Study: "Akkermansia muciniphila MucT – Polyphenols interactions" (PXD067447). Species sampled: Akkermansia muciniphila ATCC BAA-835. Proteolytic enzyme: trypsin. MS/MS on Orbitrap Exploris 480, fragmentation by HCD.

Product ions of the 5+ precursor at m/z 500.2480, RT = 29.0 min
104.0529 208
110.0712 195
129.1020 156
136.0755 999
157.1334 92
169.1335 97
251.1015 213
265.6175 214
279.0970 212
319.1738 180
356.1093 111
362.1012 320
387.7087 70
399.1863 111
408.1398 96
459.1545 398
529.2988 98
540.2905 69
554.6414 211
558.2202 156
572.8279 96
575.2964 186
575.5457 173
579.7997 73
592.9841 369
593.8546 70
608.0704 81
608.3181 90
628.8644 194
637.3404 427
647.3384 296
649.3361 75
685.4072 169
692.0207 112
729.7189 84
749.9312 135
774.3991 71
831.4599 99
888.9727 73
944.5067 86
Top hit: MDDPVYDYELAKLAVHPHAQGK
Reliability: high
Mods: none
Share of listed intensity explained: 76%
Bond coverage: 13 of 21
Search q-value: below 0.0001
Species: Akkermansia muciniphila
Order not shown by the fragments: M1-D3, A11-K12, A14-V15, H18-K22
Assigned peaks:
136.0755 immonium Y
637.3404 y6
459.1545 b4
592.9841 y16^3
362.1012 b3
647.3384 y17^3
251.1015 YD-CO internal
279.0970 YD internal
554.6414 y15^3
104.0529 immonium M
110.0712 immonium H
628.8644 y12^2
319.1738 y6^2
685.4072 y13^2
558.2202 b5
129.1020 y1-H2O
749.9312 y14^2
831.4599 y15^2
529.2988 y10^2
408.1398 DYE internal
944.5067 y9
888.9727 y16^2
774.3991 y7
540.2905 y5